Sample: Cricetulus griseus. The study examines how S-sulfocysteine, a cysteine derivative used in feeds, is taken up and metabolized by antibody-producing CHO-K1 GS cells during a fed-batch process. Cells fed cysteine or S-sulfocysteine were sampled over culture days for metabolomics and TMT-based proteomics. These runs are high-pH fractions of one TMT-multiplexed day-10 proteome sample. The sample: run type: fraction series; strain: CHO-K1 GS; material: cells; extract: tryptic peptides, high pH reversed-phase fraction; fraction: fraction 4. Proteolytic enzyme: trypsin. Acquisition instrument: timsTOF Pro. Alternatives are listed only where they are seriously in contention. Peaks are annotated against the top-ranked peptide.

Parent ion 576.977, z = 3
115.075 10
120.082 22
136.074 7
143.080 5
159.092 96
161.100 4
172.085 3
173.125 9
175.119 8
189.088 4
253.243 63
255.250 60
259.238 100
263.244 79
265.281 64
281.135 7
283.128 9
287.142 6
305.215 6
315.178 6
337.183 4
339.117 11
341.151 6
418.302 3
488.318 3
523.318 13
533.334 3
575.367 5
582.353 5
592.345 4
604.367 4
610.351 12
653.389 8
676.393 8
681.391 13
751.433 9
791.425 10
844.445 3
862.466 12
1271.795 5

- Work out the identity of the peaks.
  - 120.08: F immonium
- 159.09: W immonium
- 175.12: y1
- 305.22: tag ion
- 488.32: y4
- 523.32: b2
- 582.35: a3
- 592.35: b3-H2O
- 610.35: b3
- 653.39: a4
- 676.39: y6
- 681.39: b4
- 791.43: y7
- 844.45: y8-H2O
- 862.47: y8

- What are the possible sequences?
  (+304.21)-AFSAWADTSILSR
Match confidence: very high

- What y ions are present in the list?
  y1, y4, y6, y7 and y8.

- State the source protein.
  Methylmalonate-semialdehyde/malonate-semialdehyde dehydrogenase [acylating], mitochondrial (Aldh6a1, A0A8C2N1P2), residues 90 to 102.

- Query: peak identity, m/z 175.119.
  The signal at m/z 175.119 corresponds to y1, namely the last residue (R), charge 1+.